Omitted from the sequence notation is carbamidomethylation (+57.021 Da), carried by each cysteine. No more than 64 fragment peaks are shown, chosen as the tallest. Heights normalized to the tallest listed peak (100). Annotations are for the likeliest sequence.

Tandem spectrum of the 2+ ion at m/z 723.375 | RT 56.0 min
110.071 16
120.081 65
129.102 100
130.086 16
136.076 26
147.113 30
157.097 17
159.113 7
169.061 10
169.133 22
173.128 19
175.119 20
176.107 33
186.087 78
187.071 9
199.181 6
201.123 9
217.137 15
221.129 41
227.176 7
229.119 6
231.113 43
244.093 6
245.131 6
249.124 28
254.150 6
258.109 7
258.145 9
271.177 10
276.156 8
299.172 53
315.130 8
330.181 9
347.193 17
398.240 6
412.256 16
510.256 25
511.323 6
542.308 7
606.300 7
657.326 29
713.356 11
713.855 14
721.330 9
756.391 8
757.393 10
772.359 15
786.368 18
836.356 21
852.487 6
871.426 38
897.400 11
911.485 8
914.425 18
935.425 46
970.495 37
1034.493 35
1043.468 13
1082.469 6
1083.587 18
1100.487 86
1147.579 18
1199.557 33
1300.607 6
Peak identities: 186.087 b2; 299.172 b3; 935.425 y8; 871.426 y8-CH4SO; 970.495 y9-CH4SO; 1034.493 y9; 836.356 y7; 175.119 y1; 1147.579 y10; 412.256 b4; 772.359 y7-CH4SO; 169.061 b2-NH3; 271.177 a3; 721.330 y6; 606.300 y5; 542.308 y5-CH4SO; 511.323 b5
Match: ANILVVDDQM[+15.9949]GVR, confident, 99%
Mods: oxidation on M10
Formula: C60H104N18O21S
Monoisotopic mass: 1444.7344 Da
Explained intensity: 32%
Precursor neutral mass: 1444.735 Da

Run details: Proteolytic enzyme: trypsin. Note that the data were acquired on Orbitrap Exploris 480 with HCD fragmentation.